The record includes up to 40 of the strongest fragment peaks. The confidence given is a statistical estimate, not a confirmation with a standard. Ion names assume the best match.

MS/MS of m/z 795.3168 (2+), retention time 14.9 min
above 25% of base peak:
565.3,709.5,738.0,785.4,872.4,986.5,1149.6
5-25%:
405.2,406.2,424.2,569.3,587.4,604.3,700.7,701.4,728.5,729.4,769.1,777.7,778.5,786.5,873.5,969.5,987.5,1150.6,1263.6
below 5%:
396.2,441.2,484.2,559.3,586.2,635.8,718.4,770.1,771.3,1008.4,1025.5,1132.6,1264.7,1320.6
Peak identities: y3 +TER at 405.2 | y4 +C(cam) at 565.3 | y5 +Y at 728.5 | y6 +G at 785.4 | y7 +S at 872.4 | y8 +N at 986.5 | y9 +Y at 1149.6 | y10 +N at 1263.6 | y11 +G at 1320.6 | y12^2+ +P at 709.5 | y13^2+ +G at 738.0 | b5 at 441.2 | b6 +Y at 604.3 | b7 +N at 718.4 | b10 +SGY at 1025.5 | y8-NH3 at 969.5 | y9-NH3 at 1132.6 | b5-NH3 at 424.2 | b6-H2O at 586.2 | b6-NH3 at 587.4 | b10-NH3 at 1008.4 | y7 isotope at 873.5 | y8 isotope at 987.5 | y9 isotope at 1150.6 | y10 isotope at 1264.7
ID: DGPGNYNSGYC(cam)TER
Match confidence: 0.99
Mods: carbamidomethylation on C11; Precursor mass error: -1.4 ppm; Share of listed intensity explained: 77%; Backbone bonds with an ion: 11 of 13; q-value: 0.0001; Measured neutral mass: 1588.619 Da; Stretches of unproven order: T12-R14

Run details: The sample was sourced from Trypanosoma brucei brucei TREU927. Recorded for this sample: strain: TREU927; material: affinity-purified mitoribosomal small subunit assembly intermediate. Cleaved with trypsin. Tandem mass spectra were obtained on LTQ Orbitrap Elite. Expect fragment mass errors of up to 0.5 m/z.